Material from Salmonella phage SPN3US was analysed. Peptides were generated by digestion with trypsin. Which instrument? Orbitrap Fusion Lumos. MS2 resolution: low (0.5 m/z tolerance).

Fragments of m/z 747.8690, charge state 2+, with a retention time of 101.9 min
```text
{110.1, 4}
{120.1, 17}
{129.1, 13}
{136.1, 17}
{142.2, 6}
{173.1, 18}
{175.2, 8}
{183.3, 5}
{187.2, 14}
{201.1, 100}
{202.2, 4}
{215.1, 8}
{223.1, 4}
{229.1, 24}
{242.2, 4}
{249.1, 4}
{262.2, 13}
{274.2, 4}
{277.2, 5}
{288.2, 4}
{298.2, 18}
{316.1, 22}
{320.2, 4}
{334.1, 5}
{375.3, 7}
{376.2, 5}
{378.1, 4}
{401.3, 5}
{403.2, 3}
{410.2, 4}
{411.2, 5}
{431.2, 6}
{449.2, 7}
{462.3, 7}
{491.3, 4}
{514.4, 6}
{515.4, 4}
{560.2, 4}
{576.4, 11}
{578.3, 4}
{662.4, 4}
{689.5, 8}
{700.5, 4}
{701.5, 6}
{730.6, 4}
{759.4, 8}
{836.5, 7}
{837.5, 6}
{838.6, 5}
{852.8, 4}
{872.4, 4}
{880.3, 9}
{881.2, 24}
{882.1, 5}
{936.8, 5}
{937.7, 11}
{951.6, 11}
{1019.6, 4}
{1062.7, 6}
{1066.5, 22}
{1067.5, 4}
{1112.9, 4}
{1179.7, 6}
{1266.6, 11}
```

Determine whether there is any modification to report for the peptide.
No modification to report.

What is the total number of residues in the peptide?
The peptide is 13 residues long.

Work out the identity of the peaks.
immonium F	120.1
a2	201.1
b2	229.1
y2	262.2
a3	288.2
b3-18	298.2
b3	316.1
y3	375.3
a4	401.3
b4-18	411.2
y4	462.3
y5	576.4
y6	689.5
y7	836.5
y8	951.6
y9	1066.5
y9 13C	1067.5
y10	1179.7
y11	1266.6

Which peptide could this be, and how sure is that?
DISLDDFINSLKD (99%)

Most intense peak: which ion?
m/z 201.1 is a2: the first 2 residues (DI), charge 1+, minus CO.

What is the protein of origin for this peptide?
Uncharacterized protein (SPN3US_0069, G5DEG2), residues 126 to 138.

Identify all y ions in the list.
y2, y3, y4, y5, y6, y7, y8, y9, y10 and y11.